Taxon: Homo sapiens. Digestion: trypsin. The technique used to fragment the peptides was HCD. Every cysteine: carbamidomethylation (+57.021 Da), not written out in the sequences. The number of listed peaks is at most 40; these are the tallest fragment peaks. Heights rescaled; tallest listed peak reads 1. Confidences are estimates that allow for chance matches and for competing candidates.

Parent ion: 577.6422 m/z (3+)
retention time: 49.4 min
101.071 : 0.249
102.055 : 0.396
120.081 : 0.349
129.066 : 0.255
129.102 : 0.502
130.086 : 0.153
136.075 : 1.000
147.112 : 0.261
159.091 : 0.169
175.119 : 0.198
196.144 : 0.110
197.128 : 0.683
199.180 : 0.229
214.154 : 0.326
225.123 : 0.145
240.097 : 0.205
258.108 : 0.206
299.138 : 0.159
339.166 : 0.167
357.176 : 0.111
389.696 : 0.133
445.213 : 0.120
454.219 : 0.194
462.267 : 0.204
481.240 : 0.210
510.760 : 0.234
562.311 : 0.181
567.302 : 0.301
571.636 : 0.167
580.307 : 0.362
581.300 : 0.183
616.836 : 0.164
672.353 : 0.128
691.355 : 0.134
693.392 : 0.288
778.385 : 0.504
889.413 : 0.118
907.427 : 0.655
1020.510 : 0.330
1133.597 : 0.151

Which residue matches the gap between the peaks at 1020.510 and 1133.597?
Gap: 113.087 | Match: leucine or isoleucine (L/I) | Residue mass: 113.084

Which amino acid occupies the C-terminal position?
Residue: lysine (K).

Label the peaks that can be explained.
- 147.112: y1
- 562.311: y4
- 691.355: y5
- 778.385: y6
- 389.696: y6++
- 907.427: y7
- 454.219: y7++
- 1020.510: y8
- 510.760: y8++
- 1133.597: y9
- 567.302: y9++
- 616.836: y10++
- 129.102: y1-H2O
- 130.086: y1-NH3
- 889.413: y7-H2O
- 445.213: y7-H2O++
- 672.353: y11-NH3++
- 225.123: b2-NH3
- 481.240: b4-H2O
- 580.307: b5-H2O
- 693.392: b6-H2O
- 101.071: a1
- 214.154: a2
- 571.636: prec-H2O+++
- 240.097: int(EQ-H2O)
- 258.108: int(EQ)
- 339.166: int(EQV-H2O)
- 357.176: int(EQV)
- 102.055: Imm-E

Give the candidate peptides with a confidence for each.
1. QIEQVLIESEQMRK, very strong

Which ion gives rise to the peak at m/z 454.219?
m/z 454.219: y7++, the last 7 residues (ESEQMRK), charge 2+.